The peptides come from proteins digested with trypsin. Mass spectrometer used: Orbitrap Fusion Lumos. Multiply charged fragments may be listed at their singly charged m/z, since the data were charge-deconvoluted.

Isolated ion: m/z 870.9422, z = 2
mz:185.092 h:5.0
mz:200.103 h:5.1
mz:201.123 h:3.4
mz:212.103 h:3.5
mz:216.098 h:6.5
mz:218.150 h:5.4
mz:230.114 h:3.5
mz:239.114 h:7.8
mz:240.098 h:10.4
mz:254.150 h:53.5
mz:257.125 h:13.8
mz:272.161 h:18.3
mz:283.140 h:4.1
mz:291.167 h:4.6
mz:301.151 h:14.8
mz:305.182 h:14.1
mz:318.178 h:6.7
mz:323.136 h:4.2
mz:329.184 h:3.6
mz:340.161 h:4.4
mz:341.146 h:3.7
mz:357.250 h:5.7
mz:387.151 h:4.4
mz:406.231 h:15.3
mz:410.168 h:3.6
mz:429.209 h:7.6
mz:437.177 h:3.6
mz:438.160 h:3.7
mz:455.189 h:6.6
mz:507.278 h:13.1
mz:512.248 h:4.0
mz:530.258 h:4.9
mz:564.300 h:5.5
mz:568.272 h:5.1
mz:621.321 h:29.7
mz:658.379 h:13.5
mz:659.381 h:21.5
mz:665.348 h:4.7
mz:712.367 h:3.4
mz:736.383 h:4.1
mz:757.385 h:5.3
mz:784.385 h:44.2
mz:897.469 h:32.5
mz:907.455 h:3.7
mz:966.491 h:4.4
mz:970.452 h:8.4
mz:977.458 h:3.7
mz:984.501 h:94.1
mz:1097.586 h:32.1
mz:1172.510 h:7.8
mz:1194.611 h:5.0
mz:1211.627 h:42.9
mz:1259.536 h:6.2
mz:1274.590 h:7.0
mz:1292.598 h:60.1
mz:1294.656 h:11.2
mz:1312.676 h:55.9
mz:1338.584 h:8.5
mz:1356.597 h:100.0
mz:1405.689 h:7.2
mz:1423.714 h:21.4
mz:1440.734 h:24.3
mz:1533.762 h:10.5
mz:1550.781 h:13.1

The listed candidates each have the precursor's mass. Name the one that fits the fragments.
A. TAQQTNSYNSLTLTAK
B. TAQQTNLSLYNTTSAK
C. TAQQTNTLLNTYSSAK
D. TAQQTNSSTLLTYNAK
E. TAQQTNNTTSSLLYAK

Final answer: B, TAQQTNLSLYNTTSAK. b and y ions matched: 8 for A, 16 for B, 9 for C, 8 for D and 8 for E.

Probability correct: 0.99
Fragment assignments:
- int(AQ), 200.103
- y2-17, 201.123
- int(QT-18), 212.103
- int(TN), 216.098
- y2, 218.150
- int(QT), 230.114
- int(QQ), 257.125
- b3-18, 283.140
- b3, 301.151
- y3, 305.182
- int(TNL), 329.184
- y4, 406.231
- b4, 429.209
- y5, 507.278
- b5-18, 512.248
- b5, 530.258
- y6, 621.321
- b7, 757.385
- y7, 784.385
- y8, 897.469
- y9-18, 966.491
- y9, 984.501
- y10, 1097.586
- y11-17, 1194.611
- y11, 1211.627
- y12-18, 1294.656
- y12, 1312.676
- y13-17, 1423.714
- y13, 1440.734
- y14-18, 1550.781